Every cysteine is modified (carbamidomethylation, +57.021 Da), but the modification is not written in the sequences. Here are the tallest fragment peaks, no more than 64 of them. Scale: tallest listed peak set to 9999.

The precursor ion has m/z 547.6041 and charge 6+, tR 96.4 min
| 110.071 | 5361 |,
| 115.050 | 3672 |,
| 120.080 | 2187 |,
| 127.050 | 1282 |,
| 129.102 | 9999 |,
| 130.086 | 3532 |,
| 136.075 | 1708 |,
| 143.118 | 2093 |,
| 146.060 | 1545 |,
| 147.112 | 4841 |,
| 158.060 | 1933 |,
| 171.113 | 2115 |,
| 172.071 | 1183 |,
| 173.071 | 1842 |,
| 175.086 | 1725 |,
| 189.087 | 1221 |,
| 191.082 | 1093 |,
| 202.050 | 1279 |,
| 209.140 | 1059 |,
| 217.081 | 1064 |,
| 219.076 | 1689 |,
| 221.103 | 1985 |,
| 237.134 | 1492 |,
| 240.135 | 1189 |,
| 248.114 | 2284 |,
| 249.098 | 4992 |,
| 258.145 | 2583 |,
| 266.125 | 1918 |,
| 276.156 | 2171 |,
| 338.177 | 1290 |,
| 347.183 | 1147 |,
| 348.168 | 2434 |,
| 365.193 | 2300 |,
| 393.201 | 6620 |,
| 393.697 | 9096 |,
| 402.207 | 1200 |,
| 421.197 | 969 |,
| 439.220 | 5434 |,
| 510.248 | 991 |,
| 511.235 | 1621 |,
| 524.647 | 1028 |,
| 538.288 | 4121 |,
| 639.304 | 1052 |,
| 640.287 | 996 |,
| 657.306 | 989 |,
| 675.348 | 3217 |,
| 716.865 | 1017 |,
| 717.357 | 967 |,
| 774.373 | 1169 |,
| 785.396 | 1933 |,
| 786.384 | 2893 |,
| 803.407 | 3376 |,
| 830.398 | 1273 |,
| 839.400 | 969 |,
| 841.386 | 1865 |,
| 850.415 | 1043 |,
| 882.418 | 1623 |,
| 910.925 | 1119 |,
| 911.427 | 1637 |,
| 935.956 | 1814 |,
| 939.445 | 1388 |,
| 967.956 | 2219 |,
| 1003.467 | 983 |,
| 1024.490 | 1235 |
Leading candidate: LGGGSEDAKEIM(ox)QHRFFAGIVW(diox)QHVYEK
Probability: 0.40
Next best: anything else (prob. 0.60)
Precursor neutral mass: 3279.581 Da
Matched peaks: imm. H (110.07); internal GG (115.05); imm. F (120.08); y1-H2O (129.10); y1-NH3 (130.09); imm. Y (136.08); a2 (143.12); y1 (147.11); b2 (171.11); internal GGG (172.07); internal SE-CO (189.09); internal HV-CO (209.14); internal SE (217.08); internal HV (237.13); y2-H2O (258.15); internal QH (266.13); y2 (276.16); y5^2 (338.18); internal QHV (365.19); y6-H2O^2 (393.20); y6-NH3^2 (393.70); y6^2 (402.21); y3 (439.22); y4 (538.29); y5 (675.35); y6-H2O (785.40); y6-NH3 (786.38); y6 (803.41); y7-H2O (1003.47); b19^2 (1024.49)

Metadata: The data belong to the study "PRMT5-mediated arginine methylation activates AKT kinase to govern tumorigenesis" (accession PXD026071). Sample species: Homo sapiens. The study asks whether arginine methylation directly regulates AKT kinase activity and identifies PRMT5-mediated symmetric dimethylation of AKT1 at R391. For mass spectrometry, HA-AKT1 was expressed in HEK293T cells, immunoprecipitated, gel-purified and digested to map the methylation site. HA-AKT1 immunoprecipitated from transfected HEK293T cells, SDS-PAGE band excised, trypsin digested; EASY nLC 1200, C18 50 cm column, 180 min gradient; Orbitrap Fusion Lumos DDA with HCD; MaxQuant search. Sample conditions: strain: HEK293T; material: cells; genotype: HA-AKT1 overexpression; time: 48 h post transfection; extract: HA immunoprecipitation, AKT1 gel band. Proteins were proteolysed with trypsin. Precursors were fragmented using HCD; instrument: Orbitrap Fusion Lumos.